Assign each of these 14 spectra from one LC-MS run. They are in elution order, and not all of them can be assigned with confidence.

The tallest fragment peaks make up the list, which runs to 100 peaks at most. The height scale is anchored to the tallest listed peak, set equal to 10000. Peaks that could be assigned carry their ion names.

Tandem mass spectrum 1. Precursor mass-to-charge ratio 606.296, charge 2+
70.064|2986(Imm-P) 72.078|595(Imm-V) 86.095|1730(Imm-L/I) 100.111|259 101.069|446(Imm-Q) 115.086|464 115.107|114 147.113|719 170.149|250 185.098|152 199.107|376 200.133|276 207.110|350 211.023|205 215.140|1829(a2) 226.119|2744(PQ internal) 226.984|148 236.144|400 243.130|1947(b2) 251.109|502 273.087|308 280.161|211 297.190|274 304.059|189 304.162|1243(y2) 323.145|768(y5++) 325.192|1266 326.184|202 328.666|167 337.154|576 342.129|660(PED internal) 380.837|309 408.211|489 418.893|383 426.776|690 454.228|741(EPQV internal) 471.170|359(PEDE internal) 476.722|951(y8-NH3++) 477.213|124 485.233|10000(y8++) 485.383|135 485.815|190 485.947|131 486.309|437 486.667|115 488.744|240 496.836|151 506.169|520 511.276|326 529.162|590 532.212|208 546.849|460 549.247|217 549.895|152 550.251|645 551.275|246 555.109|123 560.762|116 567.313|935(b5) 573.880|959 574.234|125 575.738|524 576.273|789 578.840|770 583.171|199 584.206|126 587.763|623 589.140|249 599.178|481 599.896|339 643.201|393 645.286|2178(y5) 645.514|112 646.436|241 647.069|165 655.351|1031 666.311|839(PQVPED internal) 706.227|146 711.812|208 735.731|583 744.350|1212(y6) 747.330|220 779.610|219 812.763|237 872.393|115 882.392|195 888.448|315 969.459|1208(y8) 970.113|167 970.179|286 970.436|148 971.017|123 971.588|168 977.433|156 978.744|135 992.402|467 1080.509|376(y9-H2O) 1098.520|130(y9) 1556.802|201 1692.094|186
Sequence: IEPQVPEDER, probable
Modifications: none; Residues whose order the peaks leave open: P3-Q4, P6-D8, E9-R10

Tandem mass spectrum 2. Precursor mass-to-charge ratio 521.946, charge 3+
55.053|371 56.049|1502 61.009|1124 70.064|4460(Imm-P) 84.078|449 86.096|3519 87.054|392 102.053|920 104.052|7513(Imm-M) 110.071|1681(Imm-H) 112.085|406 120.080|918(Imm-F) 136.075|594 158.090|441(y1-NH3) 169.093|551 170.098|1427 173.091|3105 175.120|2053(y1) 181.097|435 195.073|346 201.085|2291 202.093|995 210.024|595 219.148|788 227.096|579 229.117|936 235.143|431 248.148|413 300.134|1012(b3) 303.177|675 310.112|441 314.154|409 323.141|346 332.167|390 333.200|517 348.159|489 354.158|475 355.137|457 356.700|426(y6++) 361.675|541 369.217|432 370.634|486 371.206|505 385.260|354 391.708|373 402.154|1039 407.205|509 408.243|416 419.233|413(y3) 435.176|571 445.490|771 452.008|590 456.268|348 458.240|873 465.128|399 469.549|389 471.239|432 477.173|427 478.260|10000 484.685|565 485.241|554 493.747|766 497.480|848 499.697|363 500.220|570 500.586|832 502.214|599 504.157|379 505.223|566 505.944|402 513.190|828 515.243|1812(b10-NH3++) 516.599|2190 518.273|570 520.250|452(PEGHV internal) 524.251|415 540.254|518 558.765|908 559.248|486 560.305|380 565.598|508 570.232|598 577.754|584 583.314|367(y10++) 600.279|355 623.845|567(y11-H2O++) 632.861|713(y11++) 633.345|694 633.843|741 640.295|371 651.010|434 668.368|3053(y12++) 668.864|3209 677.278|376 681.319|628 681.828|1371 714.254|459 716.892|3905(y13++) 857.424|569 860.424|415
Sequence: MPAVARPEGHVPFR, probable
Modifications: none; Protein: Protein translocase subunit SecY (secY, I3R7N6); Species: Haloferax mediterranei; Residues whose order the peaks leave open: A5-E8, G9-V11, P12-F13

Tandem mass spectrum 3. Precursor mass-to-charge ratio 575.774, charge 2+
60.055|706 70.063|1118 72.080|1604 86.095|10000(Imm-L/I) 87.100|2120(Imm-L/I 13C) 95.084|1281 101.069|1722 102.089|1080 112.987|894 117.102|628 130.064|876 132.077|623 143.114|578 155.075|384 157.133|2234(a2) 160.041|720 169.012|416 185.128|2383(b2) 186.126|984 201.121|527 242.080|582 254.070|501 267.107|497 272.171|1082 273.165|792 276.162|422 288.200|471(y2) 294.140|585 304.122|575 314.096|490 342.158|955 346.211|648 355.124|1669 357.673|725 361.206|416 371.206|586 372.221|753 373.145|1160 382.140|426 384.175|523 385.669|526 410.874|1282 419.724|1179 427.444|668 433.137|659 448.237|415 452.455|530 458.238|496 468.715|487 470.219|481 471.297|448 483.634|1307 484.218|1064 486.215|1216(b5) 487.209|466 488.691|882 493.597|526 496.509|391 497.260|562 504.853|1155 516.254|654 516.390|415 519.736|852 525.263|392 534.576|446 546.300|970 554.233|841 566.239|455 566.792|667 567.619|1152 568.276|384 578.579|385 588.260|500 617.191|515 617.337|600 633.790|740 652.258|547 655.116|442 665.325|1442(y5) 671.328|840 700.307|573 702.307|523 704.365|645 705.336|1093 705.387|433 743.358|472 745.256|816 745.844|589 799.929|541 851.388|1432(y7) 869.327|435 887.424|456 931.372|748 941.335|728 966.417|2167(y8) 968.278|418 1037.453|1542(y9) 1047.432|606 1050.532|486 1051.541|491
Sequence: IADGEFDDLR, confident
Modifications: none; Protein: Metal-dependent carboxypeptidase (HFX_0384, I3R1L0); Species: Haloferax mediterranei; Residues whose order the peaks leave open: G4-E5, F6-D8, L9-R10

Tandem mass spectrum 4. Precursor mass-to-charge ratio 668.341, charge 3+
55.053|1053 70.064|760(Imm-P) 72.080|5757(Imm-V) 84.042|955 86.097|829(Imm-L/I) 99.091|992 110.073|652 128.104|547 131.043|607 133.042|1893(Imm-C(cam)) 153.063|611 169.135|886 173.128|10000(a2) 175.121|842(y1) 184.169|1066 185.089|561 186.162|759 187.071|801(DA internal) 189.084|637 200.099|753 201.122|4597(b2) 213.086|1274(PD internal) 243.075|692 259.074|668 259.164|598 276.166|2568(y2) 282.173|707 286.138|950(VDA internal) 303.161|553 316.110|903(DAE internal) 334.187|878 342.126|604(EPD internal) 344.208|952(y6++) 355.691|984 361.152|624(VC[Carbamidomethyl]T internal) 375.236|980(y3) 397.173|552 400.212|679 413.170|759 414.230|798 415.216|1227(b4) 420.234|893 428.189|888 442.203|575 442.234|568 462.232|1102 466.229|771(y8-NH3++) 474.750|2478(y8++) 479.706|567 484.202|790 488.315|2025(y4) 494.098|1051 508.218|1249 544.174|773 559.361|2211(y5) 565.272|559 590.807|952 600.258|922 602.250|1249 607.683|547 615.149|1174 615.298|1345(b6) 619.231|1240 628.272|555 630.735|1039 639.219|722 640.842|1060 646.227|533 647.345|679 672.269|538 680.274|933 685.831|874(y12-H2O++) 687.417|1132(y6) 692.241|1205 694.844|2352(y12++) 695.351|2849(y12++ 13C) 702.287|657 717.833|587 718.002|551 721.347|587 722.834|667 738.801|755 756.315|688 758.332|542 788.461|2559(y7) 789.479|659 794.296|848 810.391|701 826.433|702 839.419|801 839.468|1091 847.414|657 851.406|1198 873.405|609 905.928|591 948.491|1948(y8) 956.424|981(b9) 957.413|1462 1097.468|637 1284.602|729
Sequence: TVVDAEPDEVC[Carbamidomethyl]TQALVTR, probable
Modifications: carbamidomethylation on C11; Protein: Lipoprotein (HFX_0491, I3R1W2); Species: Haloferax mediterranei; Residues whose order the peaks leave open: T1-V2, V3-D4, A5-E6, P7-E9

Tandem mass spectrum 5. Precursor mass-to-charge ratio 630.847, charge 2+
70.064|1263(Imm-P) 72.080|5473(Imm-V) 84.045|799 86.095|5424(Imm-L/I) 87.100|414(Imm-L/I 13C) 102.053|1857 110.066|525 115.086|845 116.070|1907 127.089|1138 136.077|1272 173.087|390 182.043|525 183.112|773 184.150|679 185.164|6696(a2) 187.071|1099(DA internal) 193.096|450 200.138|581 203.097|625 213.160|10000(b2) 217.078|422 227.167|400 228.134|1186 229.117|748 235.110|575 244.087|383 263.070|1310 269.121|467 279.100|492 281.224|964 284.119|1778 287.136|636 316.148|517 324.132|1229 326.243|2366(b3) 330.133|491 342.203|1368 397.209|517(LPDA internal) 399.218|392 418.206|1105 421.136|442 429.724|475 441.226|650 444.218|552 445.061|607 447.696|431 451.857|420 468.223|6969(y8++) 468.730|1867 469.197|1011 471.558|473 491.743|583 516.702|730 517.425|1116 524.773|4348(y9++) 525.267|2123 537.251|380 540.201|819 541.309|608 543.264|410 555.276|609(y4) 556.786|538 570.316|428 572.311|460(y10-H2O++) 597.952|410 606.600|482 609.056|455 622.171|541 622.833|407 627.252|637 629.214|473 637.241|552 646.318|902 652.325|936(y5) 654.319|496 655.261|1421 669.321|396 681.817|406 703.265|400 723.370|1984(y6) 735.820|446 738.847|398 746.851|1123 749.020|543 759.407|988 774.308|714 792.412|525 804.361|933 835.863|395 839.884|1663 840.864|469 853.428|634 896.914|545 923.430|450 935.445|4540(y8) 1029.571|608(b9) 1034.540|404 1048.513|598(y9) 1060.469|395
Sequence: VILPDAPWHGR, confident
Modifications: none; Residues whose order the peaks leave open: V1-I2, P4-D5, W8-H9, G10-R11

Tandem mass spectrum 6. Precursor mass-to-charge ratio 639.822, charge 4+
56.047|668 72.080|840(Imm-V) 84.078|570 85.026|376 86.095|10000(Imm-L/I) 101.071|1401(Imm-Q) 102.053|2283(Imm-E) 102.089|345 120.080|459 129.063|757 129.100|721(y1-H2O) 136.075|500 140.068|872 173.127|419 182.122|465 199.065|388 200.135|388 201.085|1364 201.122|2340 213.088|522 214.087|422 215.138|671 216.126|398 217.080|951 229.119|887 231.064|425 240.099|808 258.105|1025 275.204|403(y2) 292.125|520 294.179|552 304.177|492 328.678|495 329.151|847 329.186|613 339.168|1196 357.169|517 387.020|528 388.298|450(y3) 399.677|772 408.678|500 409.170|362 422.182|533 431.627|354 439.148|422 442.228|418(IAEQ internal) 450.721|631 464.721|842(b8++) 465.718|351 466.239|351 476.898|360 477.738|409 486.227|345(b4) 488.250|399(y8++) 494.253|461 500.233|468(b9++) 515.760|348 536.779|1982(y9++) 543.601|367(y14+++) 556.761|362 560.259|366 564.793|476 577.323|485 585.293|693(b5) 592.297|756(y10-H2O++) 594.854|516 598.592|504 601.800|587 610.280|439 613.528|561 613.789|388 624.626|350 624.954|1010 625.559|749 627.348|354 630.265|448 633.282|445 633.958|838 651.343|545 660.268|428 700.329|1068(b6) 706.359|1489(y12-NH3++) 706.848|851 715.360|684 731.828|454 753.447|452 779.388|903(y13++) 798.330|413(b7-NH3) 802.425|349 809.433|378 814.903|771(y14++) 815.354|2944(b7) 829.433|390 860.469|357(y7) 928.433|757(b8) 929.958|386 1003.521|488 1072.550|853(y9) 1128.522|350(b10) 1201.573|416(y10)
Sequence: AREEVDDIAEQVEPDDEDLLKK, probable
Modifications: none; Residues whose order the peaks leave open: A1-E4, Q11-V12, D16-L19

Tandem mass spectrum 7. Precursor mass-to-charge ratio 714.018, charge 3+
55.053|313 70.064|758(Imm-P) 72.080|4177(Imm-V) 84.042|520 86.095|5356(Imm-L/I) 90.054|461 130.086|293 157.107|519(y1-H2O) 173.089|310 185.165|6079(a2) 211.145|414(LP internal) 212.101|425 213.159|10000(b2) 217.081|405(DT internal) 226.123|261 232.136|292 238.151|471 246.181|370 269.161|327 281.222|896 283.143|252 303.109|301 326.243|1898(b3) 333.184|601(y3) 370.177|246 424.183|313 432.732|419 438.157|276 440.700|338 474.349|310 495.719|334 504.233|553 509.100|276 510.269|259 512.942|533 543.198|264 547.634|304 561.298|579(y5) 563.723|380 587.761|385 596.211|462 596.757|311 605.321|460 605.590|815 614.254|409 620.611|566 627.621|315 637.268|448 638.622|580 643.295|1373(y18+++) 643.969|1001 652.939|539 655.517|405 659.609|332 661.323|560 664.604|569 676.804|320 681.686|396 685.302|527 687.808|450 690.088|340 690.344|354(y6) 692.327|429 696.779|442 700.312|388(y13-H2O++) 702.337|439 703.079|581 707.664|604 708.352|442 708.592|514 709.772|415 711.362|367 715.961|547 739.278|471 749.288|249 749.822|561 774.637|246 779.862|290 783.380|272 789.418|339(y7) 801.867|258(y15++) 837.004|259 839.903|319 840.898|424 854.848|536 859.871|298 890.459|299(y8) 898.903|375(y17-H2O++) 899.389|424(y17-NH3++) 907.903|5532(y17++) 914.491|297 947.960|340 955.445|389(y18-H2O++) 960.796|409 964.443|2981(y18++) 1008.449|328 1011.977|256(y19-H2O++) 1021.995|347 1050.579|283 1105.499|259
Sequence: VILPDNAGHSMDTVEDITGR, probable
Modifications: none; Protein: tRNA (cytidine(56)-2'-O)-methyltransferase (HFX_1186, I3R3T9); Species: Haloferax mediterranei; Residues whose order the peaks leave open: V1-I2, P4-D5, N6-D12, D16-I17, T18-R20

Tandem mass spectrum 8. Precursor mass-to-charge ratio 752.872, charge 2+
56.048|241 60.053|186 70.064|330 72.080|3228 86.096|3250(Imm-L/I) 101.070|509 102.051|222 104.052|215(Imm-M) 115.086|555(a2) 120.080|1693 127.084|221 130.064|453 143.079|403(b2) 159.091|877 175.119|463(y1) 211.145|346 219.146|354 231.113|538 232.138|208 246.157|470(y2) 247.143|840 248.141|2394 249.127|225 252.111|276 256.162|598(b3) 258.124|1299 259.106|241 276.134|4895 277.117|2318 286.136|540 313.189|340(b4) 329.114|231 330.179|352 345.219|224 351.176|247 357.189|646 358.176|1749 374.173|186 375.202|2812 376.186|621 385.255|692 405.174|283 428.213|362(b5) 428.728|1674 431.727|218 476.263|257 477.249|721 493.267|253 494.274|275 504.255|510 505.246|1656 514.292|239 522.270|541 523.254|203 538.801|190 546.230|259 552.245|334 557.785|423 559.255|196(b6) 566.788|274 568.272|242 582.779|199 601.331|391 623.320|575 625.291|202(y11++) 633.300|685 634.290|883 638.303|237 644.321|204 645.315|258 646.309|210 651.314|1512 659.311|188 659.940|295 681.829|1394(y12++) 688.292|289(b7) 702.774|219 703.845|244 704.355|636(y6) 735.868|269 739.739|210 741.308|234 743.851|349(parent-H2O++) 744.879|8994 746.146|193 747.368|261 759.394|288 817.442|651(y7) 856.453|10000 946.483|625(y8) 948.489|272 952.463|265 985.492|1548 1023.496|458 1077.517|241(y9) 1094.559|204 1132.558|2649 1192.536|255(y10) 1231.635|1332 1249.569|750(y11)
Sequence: AALGDMELDETLAR, probable
Modifications: none; Protein: Phosphoesterase (hflC, I3R0L7); Species: Haloferax mediterranei; Residues whose order the peaks leave open: D9-L12

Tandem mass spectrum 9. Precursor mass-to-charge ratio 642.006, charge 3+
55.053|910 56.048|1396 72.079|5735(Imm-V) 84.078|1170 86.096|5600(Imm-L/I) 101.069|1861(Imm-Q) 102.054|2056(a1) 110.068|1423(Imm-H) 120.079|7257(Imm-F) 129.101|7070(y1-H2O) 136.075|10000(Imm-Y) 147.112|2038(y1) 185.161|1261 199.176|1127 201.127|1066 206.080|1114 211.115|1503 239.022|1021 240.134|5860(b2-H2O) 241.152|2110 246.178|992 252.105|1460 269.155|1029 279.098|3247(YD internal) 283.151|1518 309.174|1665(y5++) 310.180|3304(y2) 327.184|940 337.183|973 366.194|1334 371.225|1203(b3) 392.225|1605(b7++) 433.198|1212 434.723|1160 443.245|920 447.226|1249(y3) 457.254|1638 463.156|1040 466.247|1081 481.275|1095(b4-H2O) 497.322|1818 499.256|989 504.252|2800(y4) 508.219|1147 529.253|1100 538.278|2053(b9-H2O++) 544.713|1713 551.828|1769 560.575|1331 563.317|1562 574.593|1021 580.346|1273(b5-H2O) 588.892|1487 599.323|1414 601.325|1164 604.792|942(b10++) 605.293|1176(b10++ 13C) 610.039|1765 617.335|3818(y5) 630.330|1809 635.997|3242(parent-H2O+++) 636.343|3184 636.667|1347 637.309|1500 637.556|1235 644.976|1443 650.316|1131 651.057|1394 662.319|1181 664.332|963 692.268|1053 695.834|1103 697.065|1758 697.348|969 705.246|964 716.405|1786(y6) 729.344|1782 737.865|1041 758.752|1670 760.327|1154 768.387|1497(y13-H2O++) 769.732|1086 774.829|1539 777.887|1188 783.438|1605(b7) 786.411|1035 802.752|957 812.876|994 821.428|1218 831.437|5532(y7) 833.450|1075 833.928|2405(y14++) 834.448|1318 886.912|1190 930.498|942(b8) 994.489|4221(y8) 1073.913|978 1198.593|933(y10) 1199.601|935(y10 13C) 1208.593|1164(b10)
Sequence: EKLQVQGFYDVLGHYK, confident
Modifications: none; Protein: HEAT repeat domain-containing protein (HFX_1018, I3R3C6); Species: Haloferax mediterranei; Residues whose order the peaks leave open: E1-K2, Q4-Q6

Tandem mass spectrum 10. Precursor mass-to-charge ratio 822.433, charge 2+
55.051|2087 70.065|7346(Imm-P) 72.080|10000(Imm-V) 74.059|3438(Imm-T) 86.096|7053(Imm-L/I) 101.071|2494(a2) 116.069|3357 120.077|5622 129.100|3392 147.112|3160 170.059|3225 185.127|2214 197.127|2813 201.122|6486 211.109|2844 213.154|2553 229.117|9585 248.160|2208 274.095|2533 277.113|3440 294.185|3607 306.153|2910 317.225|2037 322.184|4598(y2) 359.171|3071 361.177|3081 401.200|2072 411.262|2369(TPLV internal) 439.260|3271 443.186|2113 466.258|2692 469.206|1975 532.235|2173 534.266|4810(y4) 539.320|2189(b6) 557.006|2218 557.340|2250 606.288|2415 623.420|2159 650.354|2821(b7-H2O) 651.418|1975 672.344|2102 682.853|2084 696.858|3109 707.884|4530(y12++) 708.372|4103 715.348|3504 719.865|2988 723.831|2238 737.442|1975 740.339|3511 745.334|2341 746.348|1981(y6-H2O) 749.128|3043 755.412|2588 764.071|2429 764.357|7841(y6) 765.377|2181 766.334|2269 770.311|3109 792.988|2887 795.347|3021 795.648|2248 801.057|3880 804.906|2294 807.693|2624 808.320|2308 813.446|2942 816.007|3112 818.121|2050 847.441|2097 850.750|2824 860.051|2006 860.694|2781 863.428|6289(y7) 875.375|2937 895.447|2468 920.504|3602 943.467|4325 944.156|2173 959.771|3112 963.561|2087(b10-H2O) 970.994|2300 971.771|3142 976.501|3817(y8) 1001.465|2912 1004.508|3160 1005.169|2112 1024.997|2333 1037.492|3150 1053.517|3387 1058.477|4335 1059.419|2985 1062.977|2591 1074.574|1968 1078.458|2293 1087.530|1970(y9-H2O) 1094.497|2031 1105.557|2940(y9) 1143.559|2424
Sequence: AGTPLVEIVTEPDFR, confident
Modifications: none; Protein: Aspartyl/glutamyl-tRNA(Asn/Gln) amidotransferase subunit B (gatB, I3R2B0); Species: Haloferax mediterranei; Residues whose order the peaks leave open: A1-T3, P4-V6, T10-E11, P12-D13, F14-R15

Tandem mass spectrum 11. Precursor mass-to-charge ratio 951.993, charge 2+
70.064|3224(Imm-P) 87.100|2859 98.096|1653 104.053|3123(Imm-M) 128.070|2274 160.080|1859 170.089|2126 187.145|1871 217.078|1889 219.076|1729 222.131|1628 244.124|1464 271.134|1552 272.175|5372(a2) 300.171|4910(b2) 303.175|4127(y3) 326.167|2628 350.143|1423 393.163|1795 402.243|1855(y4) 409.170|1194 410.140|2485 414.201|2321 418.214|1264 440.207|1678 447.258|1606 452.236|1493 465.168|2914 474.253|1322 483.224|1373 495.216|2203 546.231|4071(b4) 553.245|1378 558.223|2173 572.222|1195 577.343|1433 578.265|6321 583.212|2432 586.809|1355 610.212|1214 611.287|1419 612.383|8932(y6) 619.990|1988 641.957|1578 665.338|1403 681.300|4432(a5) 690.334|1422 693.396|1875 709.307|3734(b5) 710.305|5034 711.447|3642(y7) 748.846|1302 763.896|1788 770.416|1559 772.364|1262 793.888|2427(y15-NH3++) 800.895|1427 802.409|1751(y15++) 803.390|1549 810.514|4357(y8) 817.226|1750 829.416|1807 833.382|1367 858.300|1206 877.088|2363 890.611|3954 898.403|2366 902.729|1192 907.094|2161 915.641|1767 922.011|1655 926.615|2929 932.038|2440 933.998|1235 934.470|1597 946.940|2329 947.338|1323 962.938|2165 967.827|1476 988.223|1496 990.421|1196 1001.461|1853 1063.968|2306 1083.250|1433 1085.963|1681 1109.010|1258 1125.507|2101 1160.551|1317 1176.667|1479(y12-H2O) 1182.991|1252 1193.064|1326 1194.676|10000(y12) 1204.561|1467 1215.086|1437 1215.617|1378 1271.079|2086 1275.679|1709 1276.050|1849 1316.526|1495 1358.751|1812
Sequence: WLMDYPDATVVPIVGAR, confident
Modifications: none; Protein: Aldo/keto reductase (HFX_1006, I3R3B4); Species: Haloferax mediterranei; Residues whose order the peaks leave open: W1-L2, M3-D4, P6-T9, P12-I13, G15-R17

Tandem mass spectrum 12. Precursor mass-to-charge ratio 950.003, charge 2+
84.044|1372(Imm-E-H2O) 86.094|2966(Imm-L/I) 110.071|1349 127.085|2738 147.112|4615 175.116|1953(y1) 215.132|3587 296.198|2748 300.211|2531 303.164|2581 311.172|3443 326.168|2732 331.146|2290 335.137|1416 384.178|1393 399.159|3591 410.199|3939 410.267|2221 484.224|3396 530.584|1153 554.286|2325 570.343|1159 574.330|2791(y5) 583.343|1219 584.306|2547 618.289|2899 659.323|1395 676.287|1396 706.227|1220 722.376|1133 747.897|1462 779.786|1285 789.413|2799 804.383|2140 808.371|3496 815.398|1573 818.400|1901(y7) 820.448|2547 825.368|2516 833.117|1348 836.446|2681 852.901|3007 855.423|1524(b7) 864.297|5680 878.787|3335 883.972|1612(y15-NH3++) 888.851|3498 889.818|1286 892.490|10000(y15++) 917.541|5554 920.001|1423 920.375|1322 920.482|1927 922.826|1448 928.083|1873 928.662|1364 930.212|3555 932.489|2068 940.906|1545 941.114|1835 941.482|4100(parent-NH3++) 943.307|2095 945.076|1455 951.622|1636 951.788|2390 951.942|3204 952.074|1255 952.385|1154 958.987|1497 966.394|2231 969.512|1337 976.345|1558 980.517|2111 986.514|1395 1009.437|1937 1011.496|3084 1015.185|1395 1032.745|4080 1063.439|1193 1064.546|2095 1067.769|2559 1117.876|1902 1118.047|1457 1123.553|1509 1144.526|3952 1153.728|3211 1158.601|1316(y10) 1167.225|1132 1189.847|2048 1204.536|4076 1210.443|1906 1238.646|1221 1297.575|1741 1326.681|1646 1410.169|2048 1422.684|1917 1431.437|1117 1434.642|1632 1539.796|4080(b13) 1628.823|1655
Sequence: DREIVQNILEDLTGQR, possible; else DRELVQNILEDLTGQR, unlikely

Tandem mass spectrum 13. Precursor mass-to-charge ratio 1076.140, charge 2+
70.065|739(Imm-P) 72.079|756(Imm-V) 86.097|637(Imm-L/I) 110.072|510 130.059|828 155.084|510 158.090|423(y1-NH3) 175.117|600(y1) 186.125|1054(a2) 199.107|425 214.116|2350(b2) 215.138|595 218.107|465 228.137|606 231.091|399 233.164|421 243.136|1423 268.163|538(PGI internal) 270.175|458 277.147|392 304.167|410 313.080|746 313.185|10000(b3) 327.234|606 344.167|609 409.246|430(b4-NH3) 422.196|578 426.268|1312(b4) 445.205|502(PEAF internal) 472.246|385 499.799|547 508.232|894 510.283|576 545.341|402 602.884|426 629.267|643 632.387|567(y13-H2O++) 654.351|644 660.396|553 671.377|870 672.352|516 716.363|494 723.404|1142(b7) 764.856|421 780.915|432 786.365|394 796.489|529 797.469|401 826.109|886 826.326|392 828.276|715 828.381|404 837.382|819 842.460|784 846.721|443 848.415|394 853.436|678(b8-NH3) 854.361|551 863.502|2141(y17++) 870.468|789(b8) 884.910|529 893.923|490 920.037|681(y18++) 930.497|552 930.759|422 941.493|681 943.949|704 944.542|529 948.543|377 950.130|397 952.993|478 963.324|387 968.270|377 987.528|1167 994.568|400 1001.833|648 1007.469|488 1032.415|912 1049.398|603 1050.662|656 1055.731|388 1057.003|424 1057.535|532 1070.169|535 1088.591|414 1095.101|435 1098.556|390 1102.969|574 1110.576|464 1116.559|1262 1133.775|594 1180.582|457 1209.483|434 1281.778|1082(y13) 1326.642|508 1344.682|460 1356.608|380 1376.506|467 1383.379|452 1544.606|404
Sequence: NVVIPEAFPGILTGTILALGR, probable
Modifications: none; Protein: Phosphate transport system permease protein PstA (pstA2, I3R761); Species: Haloferax mediterranei; Residues whose order the peaks leave open: N1-V2, P5-A7, P9-G20

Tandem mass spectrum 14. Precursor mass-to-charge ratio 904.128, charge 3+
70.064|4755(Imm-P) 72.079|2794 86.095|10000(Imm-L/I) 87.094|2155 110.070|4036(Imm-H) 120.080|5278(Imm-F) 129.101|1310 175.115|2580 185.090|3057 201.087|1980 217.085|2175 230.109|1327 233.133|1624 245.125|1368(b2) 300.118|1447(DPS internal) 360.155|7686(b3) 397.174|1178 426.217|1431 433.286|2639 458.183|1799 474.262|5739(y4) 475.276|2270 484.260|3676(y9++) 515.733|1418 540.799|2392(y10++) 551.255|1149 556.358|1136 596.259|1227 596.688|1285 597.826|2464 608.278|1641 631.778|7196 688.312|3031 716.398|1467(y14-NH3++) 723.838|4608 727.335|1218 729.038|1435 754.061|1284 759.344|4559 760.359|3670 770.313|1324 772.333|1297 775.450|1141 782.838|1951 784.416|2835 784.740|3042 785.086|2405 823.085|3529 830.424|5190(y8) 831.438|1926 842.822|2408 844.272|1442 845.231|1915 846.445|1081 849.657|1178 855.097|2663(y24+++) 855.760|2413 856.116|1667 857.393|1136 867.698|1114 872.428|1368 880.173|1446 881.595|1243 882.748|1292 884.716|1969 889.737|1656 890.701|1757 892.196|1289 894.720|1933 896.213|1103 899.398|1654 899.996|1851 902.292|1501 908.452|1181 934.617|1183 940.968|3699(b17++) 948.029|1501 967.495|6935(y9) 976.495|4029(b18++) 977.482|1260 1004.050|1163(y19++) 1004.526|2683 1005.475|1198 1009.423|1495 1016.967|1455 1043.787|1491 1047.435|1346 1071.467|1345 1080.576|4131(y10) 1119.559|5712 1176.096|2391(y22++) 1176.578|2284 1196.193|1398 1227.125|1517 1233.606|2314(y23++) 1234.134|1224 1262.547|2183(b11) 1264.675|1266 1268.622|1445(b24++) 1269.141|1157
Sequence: FPDPSC[Carbamidomethyl]NPYLALAALIHAGLDGIER, probable
Modifications: carbamidomethylation on C6; Protein: Glutamine synthetase 3 (glnA3, I3R176); Species: Haloferax mediterranei; Residues whose order the peaks leave open: P4-C6, N7-A11, L12-L15, G19-D21, G22-E24

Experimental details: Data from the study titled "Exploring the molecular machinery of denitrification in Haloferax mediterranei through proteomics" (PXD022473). Derived from Haloferax mediterranei ATCC 33500. Recorded for this sample: strain: R-4 (ATCC 33500); material: membrane fraction (detergent micelles); genotype: wild type; treatment: anaerobic with 50 mM nitrate (denitrifying); time: 6 days anaerobic incubation; medium: 20% salt water with 0.5% yeast extract; extract: Triton X-100 solubilised membrane proteins; method: reversed-phase peptide LC, positive ESI QTOF, Auto MS/MS. Enzymatic digestion was performed using trypsin. Precursors were fragmented using CID.